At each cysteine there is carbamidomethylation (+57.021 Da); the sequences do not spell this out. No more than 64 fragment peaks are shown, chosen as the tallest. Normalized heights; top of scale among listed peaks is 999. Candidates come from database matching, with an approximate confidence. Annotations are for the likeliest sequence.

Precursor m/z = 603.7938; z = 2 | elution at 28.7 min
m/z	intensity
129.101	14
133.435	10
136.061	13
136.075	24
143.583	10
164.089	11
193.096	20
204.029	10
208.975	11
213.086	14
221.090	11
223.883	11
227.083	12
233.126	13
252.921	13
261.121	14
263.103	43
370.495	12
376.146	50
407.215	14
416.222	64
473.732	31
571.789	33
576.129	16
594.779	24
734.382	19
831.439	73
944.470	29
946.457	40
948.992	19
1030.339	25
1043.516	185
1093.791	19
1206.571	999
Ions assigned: y2 at 263.103; y6 at 734.382; y7 at 831.439; y7++ at 416.222; y8 at 946.457; y8++ at 473.732; y9 at 1043.516; b2 at 261.121; b3 at 376.146; b8 at 944.470; y7-H2O++ at 407.215; a2 at 233.126; p-CH4SO++ at 571.789; p-H2O++ at 594.779; p at 1206.571; immonium Y at 136.075
Peptide call: YPDPSKQKPM(ox) (high)
PTMs: oxidation on M10
Molecular formula: C53H83N13O17S
Theoretical neutral mass: 1205.5751 Da
Error: -1.7 ppm
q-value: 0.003
Protein match: Tyrosine--tRNA ligase, cytoplasmic (YARS1, P54577)
Location: 341-350
Organism: Homo sapiens
Stretches of unproven order: S5-K8, P9-M10

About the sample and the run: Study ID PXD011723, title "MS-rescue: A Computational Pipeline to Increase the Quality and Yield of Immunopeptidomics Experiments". Sampled organism(s): Homo sapiens. Protease digestion: not performed. The instrument was Orbitrap Fusion Lumos.